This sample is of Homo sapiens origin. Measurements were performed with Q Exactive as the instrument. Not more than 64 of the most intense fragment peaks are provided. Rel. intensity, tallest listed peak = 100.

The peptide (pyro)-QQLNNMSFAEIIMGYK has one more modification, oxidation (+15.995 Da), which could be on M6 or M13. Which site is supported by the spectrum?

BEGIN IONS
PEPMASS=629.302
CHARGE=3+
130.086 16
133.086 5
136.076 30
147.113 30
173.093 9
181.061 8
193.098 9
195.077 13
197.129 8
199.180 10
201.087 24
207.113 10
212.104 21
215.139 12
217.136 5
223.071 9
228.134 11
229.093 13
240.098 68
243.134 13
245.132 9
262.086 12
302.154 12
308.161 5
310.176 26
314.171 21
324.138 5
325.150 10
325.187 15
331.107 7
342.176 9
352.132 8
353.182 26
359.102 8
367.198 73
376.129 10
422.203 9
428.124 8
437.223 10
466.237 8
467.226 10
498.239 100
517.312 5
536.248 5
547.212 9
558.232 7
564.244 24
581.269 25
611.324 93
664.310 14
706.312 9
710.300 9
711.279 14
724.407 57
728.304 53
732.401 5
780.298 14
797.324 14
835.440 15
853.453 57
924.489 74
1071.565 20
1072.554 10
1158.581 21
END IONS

The site is M6, that is, (pyro)-QQLNNM(ox)SFAEIIMGYK. When tested against y4 at 498.239, y5 at 611.324 and y8 at 924.489, the placement at M6 holds and the placement at M13 does not.

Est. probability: 0.99
Ions assigned:
mz,ion
147.113,y1 +K
310.176,y2 +Y
367.198,y3 +G
498.239,y4 +M
611.324,y5 +I
724.407,y6 +I
853.453,y7 +E
924.489,y8 +A
1071.565,y9 +F
1158.581,y10 +S
240.098,b2 +(pyro)-QQ
353.182,b3 +L
467.226,b4 +N
581.269,b5 +N
728.304,b6 +M(ox)
130.086,y1-NH3
835.440,y7-H2O
223.071,b2-NH3
564.244,b5-NH3
664.310,b6-CH4SO
710.300,b6-H2O
711.279,b6-NH3
797.324,b7-H2O
212.104,a2
325.187,a3
173.093,int. AE-CO
201.087,int. AE
215.139,int. EI-CO
217.136,int. IM-CO
228.134,int. LN
229.093,int. NN
243.134,int. EI
245.132,int. IM
262.086,int. NM(ox)
302.154,int. IMG
314.171,int. AEI
342.176,int. LNN
352.132,int. MGY
376.129,int. NNM(ox)
136.076,imm Y
1072.554,y9 isotope